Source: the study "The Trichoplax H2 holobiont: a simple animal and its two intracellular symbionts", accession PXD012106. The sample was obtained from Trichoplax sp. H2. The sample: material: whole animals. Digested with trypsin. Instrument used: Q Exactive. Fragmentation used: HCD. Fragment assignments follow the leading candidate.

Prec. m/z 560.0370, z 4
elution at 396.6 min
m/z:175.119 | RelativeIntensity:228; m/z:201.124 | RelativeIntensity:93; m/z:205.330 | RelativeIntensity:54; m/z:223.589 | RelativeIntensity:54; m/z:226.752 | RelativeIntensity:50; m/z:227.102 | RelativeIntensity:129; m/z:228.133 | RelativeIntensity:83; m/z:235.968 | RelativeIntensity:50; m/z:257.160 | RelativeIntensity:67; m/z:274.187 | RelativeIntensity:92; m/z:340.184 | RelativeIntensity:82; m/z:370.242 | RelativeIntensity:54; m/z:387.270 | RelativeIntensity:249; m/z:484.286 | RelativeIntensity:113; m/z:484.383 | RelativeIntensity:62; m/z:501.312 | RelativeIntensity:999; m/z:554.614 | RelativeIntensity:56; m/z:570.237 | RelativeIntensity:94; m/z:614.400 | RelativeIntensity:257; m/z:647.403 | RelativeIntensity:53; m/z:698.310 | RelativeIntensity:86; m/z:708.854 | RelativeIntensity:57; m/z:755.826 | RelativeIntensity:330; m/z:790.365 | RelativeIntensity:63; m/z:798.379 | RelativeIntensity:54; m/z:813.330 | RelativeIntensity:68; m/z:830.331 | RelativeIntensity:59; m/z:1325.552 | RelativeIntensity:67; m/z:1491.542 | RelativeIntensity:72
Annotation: y1 175.119; y2 274.187; y3 387.270; y4 501.312; y5 614.400; b12(2+) 698.310; b13(2+) 755.826; y2-NH3 257.160; y3-NH3 370.242; y4-NH3 484.286; internal-PE 227.102; internal-LN 228.133; internal-PEI 340.184; internal-PEIDD 570.237
Suggested sequence: VSNHEDMKPEIDDLLNLVR [high, 90%]
Modifications: none
Chemical formula: C95H157N27O33S
Calculated mass: 2236.1158 Da
Explained intensity: 76%
Bonds covered: 7 of 18
Protein: 26S proteasome non-ATPase regulatory subunit 2 (TRIADDRAFT_36957, B3RL38)
Residues the ladder does not order: V1-D12